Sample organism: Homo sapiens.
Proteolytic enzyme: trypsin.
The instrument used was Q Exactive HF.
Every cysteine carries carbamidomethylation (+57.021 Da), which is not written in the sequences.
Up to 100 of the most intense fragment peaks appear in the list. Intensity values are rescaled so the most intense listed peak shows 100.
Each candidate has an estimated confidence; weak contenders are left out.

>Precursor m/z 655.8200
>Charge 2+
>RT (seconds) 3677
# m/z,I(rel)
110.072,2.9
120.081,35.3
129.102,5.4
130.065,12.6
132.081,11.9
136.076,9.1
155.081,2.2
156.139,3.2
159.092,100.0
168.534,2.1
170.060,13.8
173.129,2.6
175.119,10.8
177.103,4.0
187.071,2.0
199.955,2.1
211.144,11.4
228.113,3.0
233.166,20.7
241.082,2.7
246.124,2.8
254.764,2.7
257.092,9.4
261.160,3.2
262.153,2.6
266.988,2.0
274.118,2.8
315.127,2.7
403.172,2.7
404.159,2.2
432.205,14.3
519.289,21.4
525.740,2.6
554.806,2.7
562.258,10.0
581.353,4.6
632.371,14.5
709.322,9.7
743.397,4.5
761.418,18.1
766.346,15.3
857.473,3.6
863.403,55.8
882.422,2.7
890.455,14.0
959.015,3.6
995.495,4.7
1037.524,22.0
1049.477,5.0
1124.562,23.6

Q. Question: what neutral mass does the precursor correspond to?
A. From (m/z − 1.00728) × 2 we get 1309.625 Da.

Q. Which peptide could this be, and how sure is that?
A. WSFEELGSLSR
How sure: confident, 99%

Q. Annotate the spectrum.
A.
immonium F: 120.081
immonium W: 159.092
y(1): 175.119
a(2): 246.124
y(2): 262.153
b(2): 274.118
b(3)-H2O: 403.172
y(5): 519.289
y(6): 632.371
y(7)-H2O: 743.397
y(7): 761.418
y(8): 890.455
y(9): 1037.524
y(10): 1124.562
Likely interfering peptide: FLWPGFGENSR, charge 2, m/z 655.32; its peaks: b(2) 261.160, y(5) 562.258, y(6) 709.322, y(7) 766.346, y(8) 863.403, y(9) 1049.477